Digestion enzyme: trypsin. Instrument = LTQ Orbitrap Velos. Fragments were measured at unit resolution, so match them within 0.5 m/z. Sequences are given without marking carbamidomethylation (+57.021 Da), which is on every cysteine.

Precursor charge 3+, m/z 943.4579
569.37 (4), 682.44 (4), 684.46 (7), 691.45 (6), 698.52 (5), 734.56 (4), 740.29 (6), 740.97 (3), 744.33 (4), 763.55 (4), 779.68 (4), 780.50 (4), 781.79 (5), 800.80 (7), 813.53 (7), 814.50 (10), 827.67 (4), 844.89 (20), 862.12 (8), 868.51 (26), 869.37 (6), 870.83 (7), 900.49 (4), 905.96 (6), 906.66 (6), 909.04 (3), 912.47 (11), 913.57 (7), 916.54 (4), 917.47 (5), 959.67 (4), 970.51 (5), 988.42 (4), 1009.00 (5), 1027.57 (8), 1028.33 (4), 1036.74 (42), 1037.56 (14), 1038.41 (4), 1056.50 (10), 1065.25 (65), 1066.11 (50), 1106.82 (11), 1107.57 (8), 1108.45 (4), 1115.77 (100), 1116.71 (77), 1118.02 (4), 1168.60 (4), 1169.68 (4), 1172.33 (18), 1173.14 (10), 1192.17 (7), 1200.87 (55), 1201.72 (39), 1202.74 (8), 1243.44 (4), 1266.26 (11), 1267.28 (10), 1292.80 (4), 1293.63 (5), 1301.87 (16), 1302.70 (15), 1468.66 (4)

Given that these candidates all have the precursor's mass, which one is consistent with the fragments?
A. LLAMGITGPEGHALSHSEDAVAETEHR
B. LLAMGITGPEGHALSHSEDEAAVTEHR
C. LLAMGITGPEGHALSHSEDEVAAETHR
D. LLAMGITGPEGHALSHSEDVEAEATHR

Chosen: D (LLAMGITGPEGHALSHSEDVEAEATHR). Compare the matched b and y ions: 12 for A, 12 for B, 14 for C and 16 for D.

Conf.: almost certain
Ions assigned: 682.44 b7-H2O | 684.46 y6 | 734.56 y13++ | 813.53 y7 | 844.89 y24+++ | 868.51 y25+++ | 912.47 y8 | 913.57 y8 13C | 1036.74 y19++ | 1065.25 y20++ | 1106.82 y21-H2O++ or y21-NH3++ | 1115.77 y21++ | 1172.33 y22++ | 1200.87 y23++ | 1243.44 y11 | 1266.26 y24++ | 1301.87 y25++